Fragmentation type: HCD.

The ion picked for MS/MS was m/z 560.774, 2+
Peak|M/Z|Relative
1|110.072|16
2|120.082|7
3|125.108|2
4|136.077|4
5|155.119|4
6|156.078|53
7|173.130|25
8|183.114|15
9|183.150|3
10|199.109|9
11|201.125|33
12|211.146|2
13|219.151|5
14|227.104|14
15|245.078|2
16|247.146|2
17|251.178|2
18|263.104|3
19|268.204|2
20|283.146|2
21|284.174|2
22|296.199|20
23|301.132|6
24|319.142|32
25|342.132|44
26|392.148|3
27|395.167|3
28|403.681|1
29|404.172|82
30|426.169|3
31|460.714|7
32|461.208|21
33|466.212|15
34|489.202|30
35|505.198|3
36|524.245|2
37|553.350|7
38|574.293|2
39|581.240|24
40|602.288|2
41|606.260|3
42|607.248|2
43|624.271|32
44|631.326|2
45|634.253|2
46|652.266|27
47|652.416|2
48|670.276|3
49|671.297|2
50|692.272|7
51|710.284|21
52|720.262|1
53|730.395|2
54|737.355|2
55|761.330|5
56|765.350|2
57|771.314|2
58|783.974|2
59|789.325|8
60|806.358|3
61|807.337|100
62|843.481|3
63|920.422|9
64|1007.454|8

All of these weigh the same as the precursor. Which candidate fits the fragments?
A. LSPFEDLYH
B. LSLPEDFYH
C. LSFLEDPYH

B: LSLPEDFYH.

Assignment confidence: very high
What each peak is:
H immonium	110.072
F immonium	120.082
Y immonium	136.077
y1	156.078
a2	173.130
b2-H2O	183.114
int LP-CO	183.150
int PE-CO	199.109
b2	201.125
int LP	211.146
int PE	227.104
int ED	245.078
int DF	263.104
b3-H2O	296.199
y2-H2O	301.132
y2	319.142
int PED	342.132
int EDF	392.148
y6-H2O^2	395.167
y6^2	404.172
int DFY	426.169
y7^2	460.714
y3	466.212
int PEDF	489.202
y4	581.240
int PEDFY	652.266
y5-H2O	692.272
y5	710.284
y6-H2O	789.325
y6	807.337
y7	920.422
y8	1007.454